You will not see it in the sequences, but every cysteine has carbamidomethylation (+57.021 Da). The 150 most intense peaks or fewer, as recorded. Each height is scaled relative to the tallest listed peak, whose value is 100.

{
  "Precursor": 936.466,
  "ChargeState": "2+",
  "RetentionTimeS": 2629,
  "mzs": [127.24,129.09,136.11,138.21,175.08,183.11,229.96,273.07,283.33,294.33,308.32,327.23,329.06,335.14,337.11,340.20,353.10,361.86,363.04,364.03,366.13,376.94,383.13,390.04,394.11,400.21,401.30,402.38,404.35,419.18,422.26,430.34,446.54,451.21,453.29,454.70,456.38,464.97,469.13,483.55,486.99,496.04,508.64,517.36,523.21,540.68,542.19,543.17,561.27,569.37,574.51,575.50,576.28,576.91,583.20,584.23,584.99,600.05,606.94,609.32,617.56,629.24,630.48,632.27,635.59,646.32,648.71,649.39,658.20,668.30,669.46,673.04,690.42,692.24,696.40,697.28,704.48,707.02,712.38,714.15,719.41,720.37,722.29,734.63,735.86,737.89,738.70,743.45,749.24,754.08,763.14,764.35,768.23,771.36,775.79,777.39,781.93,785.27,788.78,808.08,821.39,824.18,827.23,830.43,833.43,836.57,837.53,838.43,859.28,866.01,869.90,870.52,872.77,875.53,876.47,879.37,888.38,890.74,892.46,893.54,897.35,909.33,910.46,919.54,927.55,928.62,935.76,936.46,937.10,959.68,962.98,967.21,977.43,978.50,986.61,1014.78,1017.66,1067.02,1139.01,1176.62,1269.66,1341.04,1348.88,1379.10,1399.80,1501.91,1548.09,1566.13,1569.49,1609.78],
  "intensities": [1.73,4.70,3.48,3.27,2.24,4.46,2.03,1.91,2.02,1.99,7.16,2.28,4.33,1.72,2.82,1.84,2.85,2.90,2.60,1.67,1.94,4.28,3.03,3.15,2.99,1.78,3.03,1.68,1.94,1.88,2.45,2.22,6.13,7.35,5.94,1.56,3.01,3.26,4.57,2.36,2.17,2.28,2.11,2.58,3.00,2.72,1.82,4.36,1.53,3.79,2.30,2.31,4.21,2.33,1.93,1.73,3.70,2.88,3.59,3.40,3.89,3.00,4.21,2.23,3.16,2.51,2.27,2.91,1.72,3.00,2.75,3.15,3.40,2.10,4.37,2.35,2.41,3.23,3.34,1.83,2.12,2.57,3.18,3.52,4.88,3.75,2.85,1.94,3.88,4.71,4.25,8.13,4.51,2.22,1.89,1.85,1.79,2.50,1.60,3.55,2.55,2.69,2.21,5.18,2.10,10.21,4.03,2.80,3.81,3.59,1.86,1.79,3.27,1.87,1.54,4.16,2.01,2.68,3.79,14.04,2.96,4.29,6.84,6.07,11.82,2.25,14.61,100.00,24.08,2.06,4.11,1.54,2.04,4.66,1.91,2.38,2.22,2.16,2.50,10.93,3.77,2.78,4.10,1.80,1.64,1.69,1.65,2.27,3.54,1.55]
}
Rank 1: SLHDQDPTKSFVDLNR (almost certain)
Formula: C80H126N24O28; Monoisotopic mass: 1870.9173 Da; Explained intensity: 12%; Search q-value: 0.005; Order not shown by the fragments: S1-L2, Q5-D6, P7-T8, K9-V12, L14-N15
Assignments: 927.55 [parent-H2O(2+)], 1176.62 [y10], 836.57 [y14(2+)], 453.29 [b4], 735.86 [b13(2+)], 978.50 [y8], 768.23 [y13(2+)], 183.11 [b2-H2O], 696.40 [b6], 668.30 [a6], 517.36 [y4], 697.28 [b6 isotope], 175.08 [y1], 833.43 [y7-NH3]

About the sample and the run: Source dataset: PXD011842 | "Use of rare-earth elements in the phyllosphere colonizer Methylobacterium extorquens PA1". The sample originates from Methylorubrum extorquens PA1. Sample conditions: strain: PA1; material: bacterial cells. Cleavage enzyme: trypsin. Spectra from Orbitrap Fusion, fragmentation method HCD. The fragment scans are low resolution (about ±0.5 m/z).